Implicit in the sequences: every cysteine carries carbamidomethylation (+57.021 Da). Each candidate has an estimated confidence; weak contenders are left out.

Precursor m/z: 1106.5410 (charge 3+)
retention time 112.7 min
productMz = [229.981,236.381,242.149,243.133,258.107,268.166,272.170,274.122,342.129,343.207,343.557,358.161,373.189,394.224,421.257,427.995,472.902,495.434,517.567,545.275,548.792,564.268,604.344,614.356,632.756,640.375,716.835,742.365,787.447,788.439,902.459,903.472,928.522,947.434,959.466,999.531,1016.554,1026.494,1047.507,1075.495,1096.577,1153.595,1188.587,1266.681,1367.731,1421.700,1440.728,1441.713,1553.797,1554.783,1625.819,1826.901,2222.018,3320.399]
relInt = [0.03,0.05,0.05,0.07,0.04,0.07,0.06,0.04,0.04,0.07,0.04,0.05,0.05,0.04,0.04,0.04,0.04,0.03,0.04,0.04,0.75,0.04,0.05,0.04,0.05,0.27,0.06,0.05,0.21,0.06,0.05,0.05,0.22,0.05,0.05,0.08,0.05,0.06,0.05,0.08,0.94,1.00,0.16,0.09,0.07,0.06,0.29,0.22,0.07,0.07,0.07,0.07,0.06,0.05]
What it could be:
#1 DSDAKTDTLQIEDFLEETLGPPDFPSLAPR | secure, 99%
Mods: none
Chemical formula: C146H225N35O53
Error: +0.7 ppm
Matched intensity: 67%
Bond coverage: 15 of 29
From protein: Chloride intracellular channel protein 3 (CLIC3, O95833)
Protein positions: 68-97
Species: Homo sapiens
Neutral mass: 3316.601 Da
Matched peaks: 272.170 y2, 343.207 y3, 640.375 y6, 787.447 y7, 394.224 y7 2+, 902.459 y8, 999.531 y9, 1096.577 y10, 548.792 y10 2+, 1153.595 y11, 1266.681 y12, 1367.731 y13, 1625.819 y15, 947.434 b9, 1075.495 b10, 1188.587 b11, 716.835 b13 2+, 2222.018 b20, 242.149 internal-LQ, 243.133 internal-IE, 268.166 internal-LGP, 358.161 internal-IED

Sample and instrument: The sample material stems from Homo sapiens. Experimental condition: material: lung tissue; clinical group: adjacent non-malignant lung tissue; method: nanoLC-MS/MS, Q Exactive Plus, data-dependent, label-free. Precursors were fragmented using HCD.